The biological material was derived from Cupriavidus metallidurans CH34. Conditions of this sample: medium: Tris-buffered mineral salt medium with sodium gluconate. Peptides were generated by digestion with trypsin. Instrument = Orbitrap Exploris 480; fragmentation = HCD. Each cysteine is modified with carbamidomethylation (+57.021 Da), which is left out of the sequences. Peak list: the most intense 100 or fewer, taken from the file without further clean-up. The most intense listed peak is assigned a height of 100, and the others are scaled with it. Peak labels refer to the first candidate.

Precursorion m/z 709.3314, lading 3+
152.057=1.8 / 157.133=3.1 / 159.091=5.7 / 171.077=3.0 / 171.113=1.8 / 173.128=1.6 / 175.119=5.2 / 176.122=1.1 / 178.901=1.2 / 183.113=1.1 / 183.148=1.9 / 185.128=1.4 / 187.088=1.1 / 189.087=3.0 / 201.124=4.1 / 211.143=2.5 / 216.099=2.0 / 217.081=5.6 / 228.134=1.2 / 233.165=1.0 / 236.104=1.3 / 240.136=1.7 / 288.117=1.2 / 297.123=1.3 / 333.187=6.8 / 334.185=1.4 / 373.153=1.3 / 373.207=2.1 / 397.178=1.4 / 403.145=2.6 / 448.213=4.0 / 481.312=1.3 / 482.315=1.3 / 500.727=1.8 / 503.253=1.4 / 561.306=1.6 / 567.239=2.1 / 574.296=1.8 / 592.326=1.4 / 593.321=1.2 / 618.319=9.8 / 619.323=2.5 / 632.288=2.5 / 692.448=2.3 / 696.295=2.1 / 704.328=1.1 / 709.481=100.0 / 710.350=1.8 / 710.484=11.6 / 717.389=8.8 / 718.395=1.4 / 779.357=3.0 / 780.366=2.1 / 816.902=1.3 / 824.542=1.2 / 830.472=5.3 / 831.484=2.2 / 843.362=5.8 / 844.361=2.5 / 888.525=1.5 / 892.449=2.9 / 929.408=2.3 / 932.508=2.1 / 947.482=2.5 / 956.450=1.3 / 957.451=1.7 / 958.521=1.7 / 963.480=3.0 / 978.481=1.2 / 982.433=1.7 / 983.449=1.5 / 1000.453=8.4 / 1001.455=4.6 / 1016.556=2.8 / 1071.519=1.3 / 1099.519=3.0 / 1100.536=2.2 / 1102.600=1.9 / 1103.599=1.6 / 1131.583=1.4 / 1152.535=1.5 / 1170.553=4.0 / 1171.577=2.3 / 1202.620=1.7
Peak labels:
567.239 → y5
696.295 → y6
843.362 → y7
956.450 → y8
929.408 → b7
1000.453 → b8
500.727 → b8(2+)
1099.519 → b9
1170.553 → b10
632.288 → y6-CH4SO
779.357 → y7-CH4SO
892.449 → y8-CH4SO
963.480 → y9-CH4SO
982.433 → b8-H2O
1152.535 → b10-H2O
201.124 → a2
1071.519 → a9
159.091 → W immonium
780.366 → y7-CH4SO 13C
844.361 → y7 13C
1001.455 → b8 13C
Likeliest peptide: EVWNRDEAVALFESM[+15.9949]GEK (fairly confident, 90%)
Mods: oxidation on M15
Matched intensity: 21%
Cleavages seen: 7 of 17
Protein: Threonine--tRNA ligase (thrS, Q1LP80)
Location: 165-182
Organism: Cupriavidus metallidurans
Measured neutral mass: 2124.972 Da
Order not shown by the fragments: E1-E7, S14-K18